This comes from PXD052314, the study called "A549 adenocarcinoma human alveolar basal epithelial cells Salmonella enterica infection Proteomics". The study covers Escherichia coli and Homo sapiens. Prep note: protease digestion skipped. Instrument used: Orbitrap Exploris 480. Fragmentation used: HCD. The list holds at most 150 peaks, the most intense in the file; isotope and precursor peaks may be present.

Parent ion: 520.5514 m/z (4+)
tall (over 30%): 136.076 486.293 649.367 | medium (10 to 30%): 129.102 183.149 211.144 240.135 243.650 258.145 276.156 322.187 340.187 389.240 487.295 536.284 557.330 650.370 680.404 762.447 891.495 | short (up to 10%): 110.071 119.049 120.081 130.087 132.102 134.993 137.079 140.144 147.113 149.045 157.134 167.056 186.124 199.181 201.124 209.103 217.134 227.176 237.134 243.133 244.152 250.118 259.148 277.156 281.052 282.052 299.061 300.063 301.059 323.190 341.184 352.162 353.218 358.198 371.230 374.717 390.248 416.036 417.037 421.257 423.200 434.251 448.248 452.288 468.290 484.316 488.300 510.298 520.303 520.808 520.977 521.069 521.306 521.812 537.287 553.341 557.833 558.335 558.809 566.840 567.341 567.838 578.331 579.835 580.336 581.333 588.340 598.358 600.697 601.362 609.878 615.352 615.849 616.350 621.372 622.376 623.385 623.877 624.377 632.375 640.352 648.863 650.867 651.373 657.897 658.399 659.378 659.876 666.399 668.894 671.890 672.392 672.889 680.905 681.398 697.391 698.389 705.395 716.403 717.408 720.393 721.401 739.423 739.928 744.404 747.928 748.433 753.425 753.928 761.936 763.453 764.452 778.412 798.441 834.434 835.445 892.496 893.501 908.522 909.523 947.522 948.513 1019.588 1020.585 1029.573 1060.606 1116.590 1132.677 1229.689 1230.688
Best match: LAHVDLIEKLLNYAPLEK
Match probability: 0.99
Mods: none
Chemical formula: C97H159N23O27
Monoisotopic mass: 2078.1776 Da
Error: -0.5 ppm
Bond coverage: 15 of 17
Protein match: DNA-directed RNA polymerases I, II, and III subunit RPABC5 (POLR2L, P62875)
Position in protein: 50-67
Protein's organism: Homo sapiens
Observed mass: 2078.176 Da
Peak annotations: 147.113 [y(1)] | 276.156 [y(2)] | 389.240 [y(3)] | 486.293 [y(4)] | 243.650 [y(4) 2+] | 557.330 [y(5)] | 720.393 [y(6)] | 834.434 [y(7)] | 947.522 [y(8)] | 1060.606 [y(9)] | 659.378 [y(11) 2+] | 322.187 [b(3)] | 421.257 [b(4)] | 536.284 [b(5)] | 649.367 [b(6)] | 762.447 [b(7)] | 891.495 [b(8)] | 1019.588 [b(9)] | 510.298 [b(9) 2+] | 1132.677 [b(10)] | 566.840 [b(10) 2+] | 623.385 [b(11) 2+] | 680.404 [b(12) 2+] | 761.936 [b(13) 2+] | 129.102 [y(1)-H2O] | 130.087 [y(1)-NH3] | 258.145 [y(2)-H2O] | 371.230 [y(3)-H2O] | 671.890 [b(12)-NH3 2+] | 753.425 [b(13)-NH3 2+] | 157.134 [a(2)] | 621.372 [a(6)] | 183.149 [PL-CO internal] | 199.181 [LI-CO internal] | 209.103 [AH internal] | 211.144 [PL internal] | 227.176 [LI internal] | 237.134 [HV internal] | 243.133 [IE internal] | 340.187 [PLE internal] | 352.162 [HVD internal] | 423.200 [AHVD internal] | 484.316 [LIEK internal] | 110.071 [imm(H)] | 136.076 [imm(Y)] | 137.079 [imm(Y) iso1] | 244.152 [y(4) 2+ iso1] | 259.148 [y(2)-H2O iso1] | 277.156 [y(2) iso1] | 323.190 [b(3) iso1] | 487.295 [y(4) iso1] | 488.300 [y(4) iso2] | 537.287 [b(5) iso1] | 558.335 [y(5) iso1] | 567.341 [b(10) 2+ iso1] | 567.838 [b(10) 2+ iso2] | 622.376 [a(6) iso1] | 650.370 [b(6) iso1] | 651.373 [b(6) iso2] | 659.876 [y(11) 2+ iso1] | 672.392 [b(12)-NH3 2+ iso1] | 672.889 [b(12)-NH3 2+ iso2] | 680.905 [b(12) 2+ iso1] | 721.401 [y(6) iso1] | 753.928 [b(13)-NH3 2+ iso1] | 763.453 [b(7) iso1] | 764.452 [b(7) iso2] | 892.496 [b(8) iso1] | 893.501 [b(8) iso2] | 1020.585 [b(9) iso1]